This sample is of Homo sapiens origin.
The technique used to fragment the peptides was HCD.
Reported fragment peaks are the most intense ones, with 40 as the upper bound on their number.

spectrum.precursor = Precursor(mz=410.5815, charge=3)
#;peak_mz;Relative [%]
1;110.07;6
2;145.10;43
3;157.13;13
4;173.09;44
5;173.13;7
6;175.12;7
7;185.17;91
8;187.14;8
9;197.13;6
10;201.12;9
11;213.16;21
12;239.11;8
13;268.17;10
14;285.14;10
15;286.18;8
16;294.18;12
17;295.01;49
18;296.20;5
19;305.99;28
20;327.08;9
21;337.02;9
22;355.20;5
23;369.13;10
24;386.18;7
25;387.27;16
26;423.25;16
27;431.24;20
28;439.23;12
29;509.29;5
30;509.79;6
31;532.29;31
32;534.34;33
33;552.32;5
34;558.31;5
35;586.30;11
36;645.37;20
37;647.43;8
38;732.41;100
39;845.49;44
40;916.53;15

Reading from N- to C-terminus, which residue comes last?
Lysine, symbol K.

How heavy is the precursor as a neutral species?
Subtract 1.00728 from the m/z and multiply the result by 3: 1228.723 Da.

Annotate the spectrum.
mz,ion
294.18,y2
431.24,y3
532.29,y4
645.37,y5
732.41,y6
845.49,y7
423.25,y7^2
916.53,y8
509.29,y9^2
213.16,b2
296.20,b3-H2O
185.17,a2
145.10,int(TA-CO)
173.09,int(TA)
173.13,int(IS-CO)
201.12,int(IS)
239.11,int(TH)
268.17,int(ITA-H2O)
285.14,int(HF)
286.18,int(ITA)
386.18,int(THF)
439.23,int(SITH)
110.07,imm H
509.79,y9^2 13C

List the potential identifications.
VITAISITHFK, 0.99

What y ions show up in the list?
y2, y3, y4, y5, y6, y7, y8 and y9.

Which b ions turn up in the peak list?
b2.